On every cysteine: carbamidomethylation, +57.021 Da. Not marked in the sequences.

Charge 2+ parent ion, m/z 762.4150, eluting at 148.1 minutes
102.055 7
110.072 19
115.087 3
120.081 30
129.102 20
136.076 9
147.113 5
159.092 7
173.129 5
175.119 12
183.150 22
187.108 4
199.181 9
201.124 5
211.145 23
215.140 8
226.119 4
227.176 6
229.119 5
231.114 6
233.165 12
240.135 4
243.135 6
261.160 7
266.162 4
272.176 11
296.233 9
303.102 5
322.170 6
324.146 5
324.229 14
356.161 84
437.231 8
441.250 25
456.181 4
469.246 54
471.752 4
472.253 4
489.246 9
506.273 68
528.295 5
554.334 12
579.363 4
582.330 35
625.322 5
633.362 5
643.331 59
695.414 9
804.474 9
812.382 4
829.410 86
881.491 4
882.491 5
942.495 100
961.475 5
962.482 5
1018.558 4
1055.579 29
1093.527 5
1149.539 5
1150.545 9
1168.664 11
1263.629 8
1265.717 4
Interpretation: (-17.03)-QFPLILWHPYAR (0.99)
Modifications: cyclisation to pyroglutamate on the N-terminus; Explained intensity: 81%; Backbone bonds with an ion: 8 of 11; Taxon: Homo sapiens
Fragment annotation: 175.119 (y1) | 506.273 (y4) | 643.331 (y5) | 829.410 (y6) | 942.495 (y7) | 471.752 (y7^2+) | 1055.579 (y8) | 528.295 (y8^2+) | 1168.664 (y9) | 1265.717 (y10) | 633.362 (y10^2+) | 356.161 (b3) | 469.246 (b4) | 582.330 (b5) | 695.414 (b6) | 881.491 (b7) | 1018.558 (b8) | 489.246 (y4-NH3) | 812.382 (y6-NH3) | 231.114 (a2) | 441.250 (a4) | 554.334 (a5) | 183.150 (int. PL-CO) | 199.181 (int. LI-CO) | 211.145 (int. PL) | 227.176 (int. LI) | 324.146 (int. WH) | 324.229 (int. PLI) | 437.231 (int. LWH) | 110.072 (imm(H)) | 120.081 (imm(F)) | 136.076 (imm(Y)) | 159.092 (imm(W)) | 472.253 (y7^2+ 13C) | 882.491 (b7 13C)

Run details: The biological material was derived from Homo sapiens. The sample: material: stimulated saliva; extract: LysC and trypsin digest; method: nano-LC C18 reversed phase, Q Exactive HF, top12 DDA HCD. Note that fragmentation was by HCD.